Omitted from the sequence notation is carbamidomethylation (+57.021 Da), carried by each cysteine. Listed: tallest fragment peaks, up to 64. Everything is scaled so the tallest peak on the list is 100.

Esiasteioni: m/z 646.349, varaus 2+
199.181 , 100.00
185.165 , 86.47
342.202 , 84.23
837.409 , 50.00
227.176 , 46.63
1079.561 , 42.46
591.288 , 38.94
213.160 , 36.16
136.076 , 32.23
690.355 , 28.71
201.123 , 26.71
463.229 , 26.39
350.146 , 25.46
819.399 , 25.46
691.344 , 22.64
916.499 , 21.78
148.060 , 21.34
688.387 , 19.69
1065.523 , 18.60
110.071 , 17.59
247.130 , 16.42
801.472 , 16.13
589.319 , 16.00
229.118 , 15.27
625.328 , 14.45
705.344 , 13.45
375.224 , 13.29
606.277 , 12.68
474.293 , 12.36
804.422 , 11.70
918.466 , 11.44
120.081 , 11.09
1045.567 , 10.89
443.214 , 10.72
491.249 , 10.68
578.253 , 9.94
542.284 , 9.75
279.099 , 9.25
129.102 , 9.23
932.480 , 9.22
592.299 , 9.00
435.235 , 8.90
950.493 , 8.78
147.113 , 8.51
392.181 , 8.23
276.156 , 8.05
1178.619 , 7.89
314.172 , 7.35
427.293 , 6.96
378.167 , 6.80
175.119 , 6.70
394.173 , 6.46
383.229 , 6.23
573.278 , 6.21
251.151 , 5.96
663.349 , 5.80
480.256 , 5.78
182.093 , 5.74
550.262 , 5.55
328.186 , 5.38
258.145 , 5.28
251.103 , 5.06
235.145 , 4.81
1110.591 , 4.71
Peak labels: [(148.060, "y(1) +E"), (247.130, "y(2) +V"), (625.328, "y(5) +HLQ"), (837.409, "y(7) +PD"), (950.493, "y(8) +I"), (1065.523, "y(9) +D"), (227.176, "b(2) +LL"), (342.202, "b(3) +D"), (804.422, "b(7)"), (1045.567, "b(9) +LQ"), (229.118, "y(2)-H2O"), (819.399, "y(7)-H2O"), (932.480, "y(8)-H2O"), (199.181, "a(2)"), (350.146, "internal PDH"), (463.229, "internal IPDH"), (591.288, "internal PDHLQ"), (690.355, "internal PDHLQV"), (110.071, "immonium H")]
Interpretation: LLDIPDHLQVE
ID confidence: 0.99
Mods: none
Molecular formula: C58H94N14O19
Calculated mass: 1290.6820 Da
Cleavages seen: 7 of 10
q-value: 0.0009
Measured neutral mass: 1290.683 Da
Cleavage: one end was not made by the enzyme
Order taken from the database: P5-D6, L8-Q9

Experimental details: The proteins underwent trypsin digestion. The spectra come from Orbitrap Exploris 480, and fragmentation was by HCD.